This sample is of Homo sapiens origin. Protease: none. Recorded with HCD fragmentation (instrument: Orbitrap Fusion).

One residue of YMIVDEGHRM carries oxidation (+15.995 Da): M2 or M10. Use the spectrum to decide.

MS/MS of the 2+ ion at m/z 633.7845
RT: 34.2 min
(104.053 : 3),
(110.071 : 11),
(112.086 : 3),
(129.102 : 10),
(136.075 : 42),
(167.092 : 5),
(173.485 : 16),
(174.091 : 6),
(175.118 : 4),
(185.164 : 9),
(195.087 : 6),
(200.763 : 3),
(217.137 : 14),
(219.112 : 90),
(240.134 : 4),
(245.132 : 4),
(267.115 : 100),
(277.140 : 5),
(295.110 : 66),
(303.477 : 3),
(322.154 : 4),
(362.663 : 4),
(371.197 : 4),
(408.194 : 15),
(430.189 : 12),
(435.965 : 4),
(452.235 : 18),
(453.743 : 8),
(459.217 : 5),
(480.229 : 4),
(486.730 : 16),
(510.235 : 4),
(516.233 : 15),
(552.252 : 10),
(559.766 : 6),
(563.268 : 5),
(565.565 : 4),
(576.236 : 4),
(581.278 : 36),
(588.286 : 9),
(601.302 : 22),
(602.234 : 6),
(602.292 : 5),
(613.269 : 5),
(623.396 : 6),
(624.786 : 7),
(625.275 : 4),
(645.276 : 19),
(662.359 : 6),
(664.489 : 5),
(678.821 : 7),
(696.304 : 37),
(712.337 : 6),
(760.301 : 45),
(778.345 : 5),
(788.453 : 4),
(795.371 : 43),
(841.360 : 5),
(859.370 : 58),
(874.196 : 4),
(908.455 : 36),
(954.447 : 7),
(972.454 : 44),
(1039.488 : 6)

Evidence: b2 at 295.110, y6 at 760.301 and y7 at 859.370. Fits M10. Does not fit M2. Position of the modification: M10. Written out: YMIVDEGHRM[Oxidation].

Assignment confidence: very high
What each peak is: y2 at 322.154; y3 at 459.217; y4 at 516.233; y5 at 645.276; y6 at 760.301; y7 at 859.370; y7^2+ at 430.189; y8 at 972.454; y8^2+ at 486.730; y9^2+ at 552.252; b2 at 295.110; b3 at 408.194; y4-CH4SO at 452.235; y5-CH4SO at 581.278; y6-CH4SO at 696.304; y7-CH4SO at 795.371; y7-H2O at 841.360; y8-CH4SO at 908.455; y8-H2O at 954.447; a2 at 267.115; p-NH3^2+ at 625.275; internal GH-CO at 167.092; internal GH at 195.087; internal MI-CO at 217.137; internal MI at 245.132; internal EGHR at 480.229; M immonium at 104.053; H immonium at 110.071; R-NH3 immonium at 112.086; Y immonium at 136.075